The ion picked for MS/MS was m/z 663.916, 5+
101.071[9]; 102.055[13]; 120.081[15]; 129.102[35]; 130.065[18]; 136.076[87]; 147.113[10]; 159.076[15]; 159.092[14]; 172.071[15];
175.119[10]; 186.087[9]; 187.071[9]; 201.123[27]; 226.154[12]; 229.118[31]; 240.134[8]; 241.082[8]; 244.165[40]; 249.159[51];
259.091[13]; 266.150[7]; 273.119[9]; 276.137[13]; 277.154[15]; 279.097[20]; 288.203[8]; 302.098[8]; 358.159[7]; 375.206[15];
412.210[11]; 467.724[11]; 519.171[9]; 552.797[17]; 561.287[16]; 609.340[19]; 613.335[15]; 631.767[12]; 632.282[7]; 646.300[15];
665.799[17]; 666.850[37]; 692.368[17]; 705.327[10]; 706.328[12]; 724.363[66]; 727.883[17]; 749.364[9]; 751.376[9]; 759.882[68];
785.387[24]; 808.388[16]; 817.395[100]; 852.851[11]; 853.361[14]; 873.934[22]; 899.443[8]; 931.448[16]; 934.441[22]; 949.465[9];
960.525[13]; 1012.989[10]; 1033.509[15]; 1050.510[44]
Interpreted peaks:
  147.113 y(1)+ +K
  244.165 y(2)+ +P
  552.797 y(9)++
  609.340 y(10)++ +I
  666.850 y(11)++ +D
  724.363 y(12)++ +D
  759.882 y(13)++ +A
  817.395 y(14)++ +D
  873.934 y(15)++ +L
  931.448 y(16)++ +D
  1012.989 y(17)++ +Y
  276.137 b(2)+ +M(+15.99)K
  375.206 b(3)+ +V
  561.287 b(4)+ +W
  749.364 b(6)+ +TS
  934.441 b(8)+ +GQ
  467.724 b(8)++
  1033.509 b(9)+ +V
  646.300 b(11)++ +EE
  129.102 y(1)-H2O+
  226.154 y(2)-H2O+
  692.368 y(12)-CH4SO++
  727.883 y(13)-CH4SO++
  751.376 y(13)-NH3++
  808.388 y(14)-H2O++
  159.076 internal-DA-CO
  186.087 internal-GQ
  187.071 internal-DA
  201.123 internal-VE-CO
  229.118 internal-VE
  241.082 internal-EE-H2O
  259.091 internal-EE
  273.119 internal-SGQ
  279.097 internal-YD
  302.098 internal-DAD
  358.159 internal-VEE
  101.071 imm. Q
  102.055 imm. E
  136.076 imm. Y
  159.092 imm. W
Match: M(+15.99)KVWTSGQVEEYDLDADDINSRVEM(+15.99)KPK
Conf.: 0.99
PTMs: oxidation on M1 and oxidation on M25; Molecular formula: C141H223N37O51S2; Cleavages seen: 17 of 27; Protein: Aquaporin-1 (Aqp1, Q02013); Residues: 242-269; Taxon: Mus musculus; Precursor neutral mass: 3314.544 Da

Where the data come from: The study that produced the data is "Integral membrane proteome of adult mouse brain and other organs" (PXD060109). Sample species: Mus musculus. The sample: genotype: wild type; material: lung; extract: integral membrane fraction (carbonate-extracted); time: adult. The protease used was trypsin.